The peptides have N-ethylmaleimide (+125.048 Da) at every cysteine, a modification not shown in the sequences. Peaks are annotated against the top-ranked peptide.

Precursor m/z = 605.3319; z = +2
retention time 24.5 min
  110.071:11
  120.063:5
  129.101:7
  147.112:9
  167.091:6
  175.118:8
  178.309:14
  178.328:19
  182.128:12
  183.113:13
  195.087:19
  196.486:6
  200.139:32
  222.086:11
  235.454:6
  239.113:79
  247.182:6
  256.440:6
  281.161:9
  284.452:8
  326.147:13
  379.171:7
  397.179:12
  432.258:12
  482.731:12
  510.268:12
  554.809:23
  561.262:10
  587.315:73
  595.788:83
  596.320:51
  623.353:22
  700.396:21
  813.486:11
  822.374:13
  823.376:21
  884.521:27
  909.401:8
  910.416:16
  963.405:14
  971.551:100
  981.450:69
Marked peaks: 147.11 is y1; 587.32 is y5; 700.40 is y6; 813.49 is y7; 884.52 is y8; 971.55 is y9; 554.81 is y10 2+; 239.11 is b2; 326.15 is b3; 397.18 is b4; 510.27 is b5; 623.35 is b6; 129.10 is y1-H2O; 379.17 is b4-H2O; 596.32 is precursor-H2O 2+; 110.07 is immonium H
Plausible peptides:
  THSALLPSQQK: 0.99
Mods: none
Chemical formula: C52H88N16O17
Monoisotopic mass: 1208.6513 Da
Error: -1.7 ppm
Cleavages seen: 7 of 10
Residues whose order the peaks leave open: P7-Q10

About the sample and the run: The study covers Yarrowia lipolytica and Rhodotorula toruloides. Sample conditions: strain: IFO0880; material: cells; method: label-free data-dependent acquisition, Orbitrap Fusion Lumos. Enzyme used for proteolysis: trypsin. The data were collected using HCD fragmentation.